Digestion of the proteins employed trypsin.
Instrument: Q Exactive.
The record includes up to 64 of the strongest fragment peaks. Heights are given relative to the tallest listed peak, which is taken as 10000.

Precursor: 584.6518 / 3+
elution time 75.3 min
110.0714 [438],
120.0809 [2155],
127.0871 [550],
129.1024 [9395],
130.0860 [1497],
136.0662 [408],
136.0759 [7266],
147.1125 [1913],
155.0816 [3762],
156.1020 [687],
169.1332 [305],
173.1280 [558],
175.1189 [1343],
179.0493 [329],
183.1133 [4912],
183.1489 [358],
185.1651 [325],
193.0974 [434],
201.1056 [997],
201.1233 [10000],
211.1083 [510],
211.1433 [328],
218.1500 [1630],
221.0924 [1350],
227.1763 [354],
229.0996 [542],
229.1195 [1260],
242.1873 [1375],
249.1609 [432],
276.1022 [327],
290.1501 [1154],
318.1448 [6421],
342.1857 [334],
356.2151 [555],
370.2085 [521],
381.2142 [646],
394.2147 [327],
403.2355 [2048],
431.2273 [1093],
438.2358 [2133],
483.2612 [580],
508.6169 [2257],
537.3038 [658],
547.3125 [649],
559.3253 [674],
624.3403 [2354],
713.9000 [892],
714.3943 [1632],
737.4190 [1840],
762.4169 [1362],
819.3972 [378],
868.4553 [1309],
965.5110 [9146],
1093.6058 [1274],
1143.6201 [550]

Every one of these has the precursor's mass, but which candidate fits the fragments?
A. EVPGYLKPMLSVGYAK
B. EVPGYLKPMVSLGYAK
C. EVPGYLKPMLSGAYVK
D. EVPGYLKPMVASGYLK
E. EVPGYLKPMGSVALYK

(A)
Per candidate, the matched b and y ions number 16 for A, 14 for B, 13 for C, 11 for D and 11 for E.

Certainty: secure, 99%
Fragment assignments: 127.0871 = int PG-CO | 129.1024 = y(1)-H2O | 130.0860 = y(1)-NH3 | 136.0759 = imm Y | 147.1125 = y(1) | 155.0816 = int PG | 193.0974 = int GY-CO | 201.1056 = int PM-CO | 201.1233 = a(2) | 211.1083 = b(2)-H2O | 218.1500 = y(2) | 221.0924 = int GY | 229.0996 = int PM | 229.1195 = b(2) | 242.1873 = int LK | 318.1448 = int PGY | 342.1857 = int PML | 381.2142 = y(3) | 394.2147 = b(7)²⁺ | 431.2273 = int PGYL | 438.2358 = y(4) | 483.2612 = y(9)²⁺ | 508.6169 = y(14)³⁺ | 537.3038 = y(5) | 547.3125 = y(10)²⁺ | 559.3253 = int PGYLK | 624.3403 = y(6) | 713.9000 = y(13)²⁺ | 737.4190 = y(7) | 762.4169 = y(14)²⁺ | 868.4553 = y(8) | 965.5110 = y(9) | 1093.6058 = y(10)